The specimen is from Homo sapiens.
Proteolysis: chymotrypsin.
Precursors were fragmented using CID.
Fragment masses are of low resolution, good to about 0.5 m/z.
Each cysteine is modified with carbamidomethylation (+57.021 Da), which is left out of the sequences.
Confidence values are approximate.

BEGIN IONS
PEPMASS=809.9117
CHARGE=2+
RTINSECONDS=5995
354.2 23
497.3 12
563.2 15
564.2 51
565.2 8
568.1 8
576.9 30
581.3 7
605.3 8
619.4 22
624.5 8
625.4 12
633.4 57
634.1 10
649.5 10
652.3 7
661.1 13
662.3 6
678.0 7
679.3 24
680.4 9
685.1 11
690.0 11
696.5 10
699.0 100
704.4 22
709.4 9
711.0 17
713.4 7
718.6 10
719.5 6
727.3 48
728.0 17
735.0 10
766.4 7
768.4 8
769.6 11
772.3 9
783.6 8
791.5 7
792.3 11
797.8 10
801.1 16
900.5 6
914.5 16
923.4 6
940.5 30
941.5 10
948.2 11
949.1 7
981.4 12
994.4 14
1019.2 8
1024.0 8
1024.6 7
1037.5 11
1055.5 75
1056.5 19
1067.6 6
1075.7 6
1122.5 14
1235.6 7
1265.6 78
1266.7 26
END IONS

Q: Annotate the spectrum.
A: y3 at 354.2, b5 at 497.3, y5 at 564.2, y5 isotope at 565.2, b11++ at 576.9, b6 at 625.4, b12++ at 633.4, y6 at 679.3, y6 isotope at 680.4, b7 at 696.5, b13++ at 699.0, y13++ at 711.0, b14++ at 727.3, parent-H2O++ at 801.1, y8 at 923.4, b9 at 940.5, b9 isotope at 941.5, y9 at 994.4, b10-H2O at 1037.5, b10 at 1055.5, b10 isotope at 1056.5, y10 at 1122.5, y11 at 1235.6, b12 at 1265.6, b12 isotope at 1266.7

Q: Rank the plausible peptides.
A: {"VVGQLKADEDPIMGF": "firm"}